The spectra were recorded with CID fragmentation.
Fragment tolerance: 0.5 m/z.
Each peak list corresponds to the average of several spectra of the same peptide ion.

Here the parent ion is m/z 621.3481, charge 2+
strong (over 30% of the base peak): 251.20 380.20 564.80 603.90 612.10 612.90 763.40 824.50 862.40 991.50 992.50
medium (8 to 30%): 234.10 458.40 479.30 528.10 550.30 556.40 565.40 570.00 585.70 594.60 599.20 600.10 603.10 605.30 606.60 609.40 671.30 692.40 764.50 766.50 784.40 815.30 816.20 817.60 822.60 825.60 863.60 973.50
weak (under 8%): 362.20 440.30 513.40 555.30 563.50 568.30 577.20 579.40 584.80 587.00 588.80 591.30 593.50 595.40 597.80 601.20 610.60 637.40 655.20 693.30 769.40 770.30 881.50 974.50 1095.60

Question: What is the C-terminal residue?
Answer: K = lysine.

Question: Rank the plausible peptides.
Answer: LHEVASFPTIK
Probability correct: 0.99

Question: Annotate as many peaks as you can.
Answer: 234.10: b2-NH3; 251.20: b2; 362.20: b3-H2O; 380.20: b3; 440.30: y4-H2O; 458.40: y4; 479.30: b4; 550.30: b5; 564.80: y10++; 605.30: y5; 612.10: parent-H2O++; 637.40: b6; 692.40: y6; 693.30: y6 M+1; 763.40: y7; 764.50: y7 M+1; 784.40: b7; 862.40: y8; 863.60: y8 M+1; 881.50: b8; 973.50: y9-H2O; 991.50: y9; 992.50: y9 M+1; 1095.60: b10

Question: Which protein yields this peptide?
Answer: Protein disulfide-isomerase C17H9.14c (SPAC17H9.14c, O13811), residues 209 to 219.

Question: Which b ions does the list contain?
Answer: b2, b3, b4, b5, b6, b7, b8 and b10.